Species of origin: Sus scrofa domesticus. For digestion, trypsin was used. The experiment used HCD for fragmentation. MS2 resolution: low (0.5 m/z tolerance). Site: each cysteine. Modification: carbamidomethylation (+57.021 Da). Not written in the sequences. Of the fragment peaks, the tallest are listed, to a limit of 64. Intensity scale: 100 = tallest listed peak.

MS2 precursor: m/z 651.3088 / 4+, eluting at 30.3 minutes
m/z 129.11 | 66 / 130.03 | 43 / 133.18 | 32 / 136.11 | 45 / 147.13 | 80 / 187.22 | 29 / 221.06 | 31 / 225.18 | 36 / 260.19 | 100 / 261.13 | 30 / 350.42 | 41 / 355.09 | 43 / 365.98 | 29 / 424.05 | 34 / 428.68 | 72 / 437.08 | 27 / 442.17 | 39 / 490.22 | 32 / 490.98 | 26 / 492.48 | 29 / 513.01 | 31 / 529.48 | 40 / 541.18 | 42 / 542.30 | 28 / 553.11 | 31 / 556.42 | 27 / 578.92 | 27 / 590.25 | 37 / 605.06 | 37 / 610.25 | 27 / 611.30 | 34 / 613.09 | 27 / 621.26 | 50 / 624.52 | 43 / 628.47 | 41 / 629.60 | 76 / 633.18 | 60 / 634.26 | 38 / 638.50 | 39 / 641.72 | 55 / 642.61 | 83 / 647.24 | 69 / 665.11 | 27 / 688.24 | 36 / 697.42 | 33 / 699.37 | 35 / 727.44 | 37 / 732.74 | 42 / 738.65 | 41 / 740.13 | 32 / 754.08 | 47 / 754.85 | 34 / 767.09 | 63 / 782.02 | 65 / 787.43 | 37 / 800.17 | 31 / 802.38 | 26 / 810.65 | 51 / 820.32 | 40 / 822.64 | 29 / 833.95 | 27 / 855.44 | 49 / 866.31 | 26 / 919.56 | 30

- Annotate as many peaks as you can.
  {"147.13": "y1", "260.19": "y2", "490.22": "y4", "787.43": "y6", "754.08": "y12++", "810.65": "y13++", "442.17": "b4", "541.18": "b5", "855.44": "b8", "492.48": "b9++", "129.11": "y1-H2O", "610.25": "b6-H2O or y5-NH3"}

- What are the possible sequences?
  GCSHVSVQQLCKASCLCHTEIK - 0.99

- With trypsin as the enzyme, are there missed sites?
  1 found, after K12.

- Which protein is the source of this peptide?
  Cysteine rich secretory protein 1 (CRISP1, A0A8D0S0L0), residues 228 to 249.